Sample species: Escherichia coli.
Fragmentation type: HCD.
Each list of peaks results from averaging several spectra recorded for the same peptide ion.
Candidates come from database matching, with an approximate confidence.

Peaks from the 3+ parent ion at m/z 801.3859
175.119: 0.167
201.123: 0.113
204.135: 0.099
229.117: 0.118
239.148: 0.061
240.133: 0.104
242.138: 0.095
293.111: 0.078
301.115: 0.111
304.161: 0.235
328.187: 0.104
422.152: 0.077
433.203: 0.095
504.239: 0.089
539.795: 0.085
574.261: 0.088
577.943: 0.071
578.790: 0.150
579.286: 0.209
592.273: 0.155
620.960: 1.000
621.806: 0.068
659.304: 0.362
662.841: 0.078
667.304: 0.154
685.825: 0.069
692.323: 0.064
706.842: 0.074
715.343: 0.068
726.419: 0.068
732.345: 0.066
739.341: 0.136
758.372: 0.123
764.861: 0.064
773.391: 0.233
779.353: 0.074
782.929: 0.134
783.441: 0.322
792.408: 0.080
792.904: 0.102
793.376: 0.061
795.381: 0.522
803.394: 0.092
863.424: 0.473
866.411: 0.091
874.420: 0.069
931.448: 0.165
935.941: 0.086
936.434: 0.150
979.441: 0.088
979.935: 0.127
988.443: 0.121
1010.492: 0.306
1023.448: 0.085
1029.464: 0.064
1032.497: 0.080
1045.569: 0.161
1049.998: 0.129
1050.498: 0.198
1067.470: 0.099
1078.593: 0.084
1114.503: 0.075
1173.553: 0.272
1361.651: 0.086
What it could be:
- EVVVN[+0.9840]ERREEESAAAAEVEER, probability 0.99
Modifications: deamidation on N5; Formula: C97H160N30O41; Calculated monoisotopic mass: 2401.1357 Da; Share of listed intensity explained: 34%; From protein: DNA-binding protein H-NS (hns, P0ACF8); Species: Escherichia coli; Residues whose order the peaks leave open: N5-E6, R7-E11, S12-A13, A16-E17
Labelled peaks: 175.12 -> y1 +R; 304.16 -> y2 +E; 433.20 -> y3 +E; 732.35 -> y6 +AEV; 803.39 -> y7 +A; 874.42 -> y8 +A; 1032.50 -> y10 +SA; 866.41 -> y15^2+; 988.44 -> y17^2+ +N[+0.9840]E; 692.32 -> y18^3+ +V; 758.37 -> y20^3+ +VV; 229.12 -> b2 +EV; 328.19 -> b3 +V; 685.83 -> b11^2+; 764.86 -> b13^2+ +SA; 935.94 -> b17^2+; 1050.00 -> b19^2+ +VE; 1114.50 -> b20^2+ +E; 779.35 -> y14-18^2+; 979.44 -> y17-18^2+; 979.94 -> y17-17^2+; 1029.46 -> y18-17^2+; 201.12 -> a2; 795.38 -> precursor-18^3+; 936.43 -> b17^2+ 13C; 1050.50 -> b19^2+ 13C